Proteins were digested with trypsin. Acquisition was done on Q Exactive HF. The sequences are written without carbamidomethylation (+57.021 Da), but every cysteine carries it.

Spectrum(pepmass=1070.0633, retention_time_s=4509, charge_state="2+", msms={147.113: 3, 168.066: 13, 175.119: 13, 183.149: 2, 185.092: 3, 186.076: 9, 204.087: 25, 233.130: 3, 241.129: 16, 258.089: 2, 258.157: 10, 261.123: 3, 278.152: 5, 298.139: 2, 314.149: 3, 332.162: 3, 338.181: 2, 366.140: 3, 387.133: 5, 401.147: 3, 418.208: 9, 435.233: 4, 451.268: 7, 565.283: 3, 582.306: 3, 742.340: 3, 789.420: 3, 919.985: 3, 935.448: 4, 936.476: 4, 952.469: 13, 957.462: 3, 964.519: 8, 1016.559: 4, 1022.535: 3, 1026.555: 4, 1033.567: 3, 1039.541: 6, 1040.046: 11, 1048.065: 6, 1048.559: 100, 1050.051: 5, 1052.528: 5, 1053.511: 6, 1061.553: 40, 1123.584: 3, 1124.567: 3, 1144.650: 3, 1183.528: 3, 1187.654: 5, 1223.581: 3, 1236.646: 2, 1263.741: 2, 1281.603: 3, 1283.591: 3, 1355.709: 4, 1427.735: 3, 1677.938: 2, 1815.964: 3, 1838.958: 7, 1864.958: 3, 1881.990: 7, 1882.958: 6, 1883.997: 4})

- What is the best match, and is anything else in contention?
  TRPSLNSFIK[+43.0058]PICFPYR [0.90]

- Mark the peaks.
  p-NH3++ 1061.553, b2-NH3 241.129, y1 175.119, y7 952.469, b2 258.157, y3-NH3 418.208, y15 1881.990, b10 1187.654, y3 435.233, b9 1016.559, y7-NH3 935.448, y4 582.306, y8 1123.584, y15-NH3 1864.958, y4-NH3 565.283, y5 742.340, y9 1236.646, y2 338.181

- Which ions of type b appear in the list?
  b2, b9 and b10.

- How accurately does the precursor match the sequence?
  Error in ppm: +1.2 (calculated m/z 1070.0620).

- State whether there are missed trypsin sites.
  No, none.

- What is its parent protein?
  C3/C5 convertase (DPMN_149684, A0A9D4J5J2), residues 512 to 528.